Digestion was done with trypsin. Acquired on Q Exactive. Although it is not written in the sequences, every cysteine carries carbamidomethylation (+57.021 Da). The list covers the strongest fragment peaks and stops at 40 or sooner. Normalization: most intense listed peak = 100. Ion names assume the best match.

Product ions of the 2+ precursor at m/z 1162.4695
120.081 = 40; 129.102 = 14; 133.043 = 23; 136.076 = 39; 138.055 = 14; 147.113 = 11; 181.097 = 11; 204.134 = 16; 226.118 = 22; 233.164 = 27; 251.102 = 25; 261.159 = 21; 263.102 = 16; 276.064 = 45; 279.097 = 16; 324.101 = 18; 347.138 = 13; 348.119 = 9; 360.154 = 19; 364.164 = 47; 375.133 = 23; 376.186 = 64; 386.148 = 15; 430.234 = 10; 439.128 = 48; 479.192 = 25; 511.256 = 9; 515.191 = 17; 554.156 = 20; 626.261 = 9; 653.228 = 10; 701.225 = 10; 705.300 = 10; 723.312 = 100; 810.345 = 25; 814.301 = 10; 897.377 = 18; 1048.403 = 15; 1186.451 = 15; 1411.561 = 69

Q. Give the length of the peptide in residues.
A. Peptide length = 19 residues.

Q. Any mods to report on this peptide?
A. No reportable modification.

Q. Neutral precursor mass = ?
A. 2322.924 Da, which is the difference m/z − 1.00728 multiplied by 2.

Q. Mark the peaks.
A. 147.113 -> y1 +K | 204.134 -> y2 +G | 364.164 -> y3 +C | 479.192 -> y4 +D | 626.261 -> y5 +F | 723.312 -> y6 +P | 810.345 -> y7 +S | 897.377 -> y8 +S | 1186.451 -> y10 +CE | 1411.561 -> y12 +PQ | 261.159 -> b2 +LF | 376.186 -> b3 +D | 814.301 -> b6 +YCD | 129.102 -> y1-18 | 347.138 -> y3-17 | 705.300 -> y6-18 | 233.164 -> a2 | 226.118 -> int(PQ) | 251.102 -> int(DY-28) | 263.102 -> int(FD) | 276.064 -> int(CD) | 279.097 -> int(DY) | 324.101 -> int(YC) | 360.154 -> int(PFD) | 375.133 -> int(CDV) | 386.148 -> int(PQC) | 439.128 -> int(DYC) | 515.191 -> int(PQCE) | 554.156 -> int(DYCD) | 120.081 -> immonium F | 133.043 -> immonium C(cam) | 136.076 -> immonium Y

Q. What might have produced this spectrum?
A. {"LFDYCDVPQCESSPFDCGK": "99%"}